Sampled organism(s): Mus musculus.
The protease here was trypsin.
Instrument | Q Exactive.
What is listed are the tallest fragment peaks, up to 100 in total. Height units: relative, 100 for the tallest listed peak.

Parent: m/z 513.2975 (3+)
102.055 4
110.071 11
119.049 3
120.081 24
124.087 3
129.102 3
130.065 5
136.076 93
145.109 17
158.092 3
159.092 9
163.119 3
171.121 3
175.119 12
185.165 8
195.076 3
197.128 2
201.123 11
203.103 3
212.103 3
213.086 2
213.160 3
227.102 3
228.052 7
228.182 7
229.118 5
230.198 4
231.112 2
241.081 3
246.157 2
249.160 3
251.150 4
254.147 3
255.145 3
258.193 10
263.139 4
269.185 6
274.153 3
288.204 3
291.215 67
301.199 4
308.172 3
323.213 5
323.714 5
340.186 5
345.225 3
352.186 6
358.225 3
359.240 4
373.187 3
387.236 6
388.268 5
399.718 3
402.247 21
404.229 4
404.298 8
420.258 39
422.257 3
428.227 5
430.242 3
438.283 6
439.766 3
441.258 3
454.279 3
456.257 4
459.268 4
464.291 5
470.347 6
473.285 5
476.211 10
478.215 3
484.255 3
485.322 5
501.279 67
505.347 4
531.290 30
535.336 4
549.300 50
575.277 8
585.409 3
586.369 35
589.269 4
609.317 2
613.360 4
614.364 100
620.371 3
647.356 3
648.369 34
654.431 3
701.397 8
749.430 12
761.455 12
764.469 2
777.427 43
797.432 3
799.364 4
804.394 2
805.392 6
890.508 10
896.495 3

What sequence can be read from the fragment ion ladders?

From precursor m/z 513.2975 and charge 3+, the neutral mass comes to 1536.871 Da.

Here is the y series, read from the C-terminus and starting from water plus a proton (19.018):
y1 291.215: +272.197 = K(+144.10)
y2 420.258: +129.043 = E
y3 549.300: +129.042 = E
y4 648.369: +99.069 = V
y5 761.455: +113.086 = L/I
From the last y ion to the whole peptide (MH+): 776.42 = an unassigned stretch

b series (read from the N-terminus; start 1.007, a proton):
b1 258.193: +257.186 = L/I with the terminal +144.10
b2 387.236: +129.043 = E
b3 501.279: +114.043 = N
b4 614.364: +113.085 = L/I
b5 777.427: +163.063 = Y
b6 890.508: +113.081 = L/I

The sequence assigned to this spectrum is (+144.10)-LENLYLVEEK(+144.10), and its computed mass is 1536.864 Da. Caveat: nothing in these steps tells L from I.

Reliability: 0.99
Fragment annotation:
  102.055 imm E
  136.076 imm Y
  145.109 intact tag
  185.165 LV-28 internal
  201.123 VE-28 internal
  213.160 LV internal
  229.118 VE internal
  230.198 a(1)
  258.193 b(1)
  291.215 y(1)
  359.240 a(2)
  387.236 b(2)
  402.247 y(2)-18
  420.258 y(2)
  473.285 a(3)
  484.255 b(3)-17
  501.279 b(3)
  531.290 y(3)-18
  549.300 y(3)
  586.369 a(4)
  614.364 b(4)
  648.369 y(4)
  749.430 a(5)
  761.455 y(5)
  777.427 b(5)
  890.508 b(6)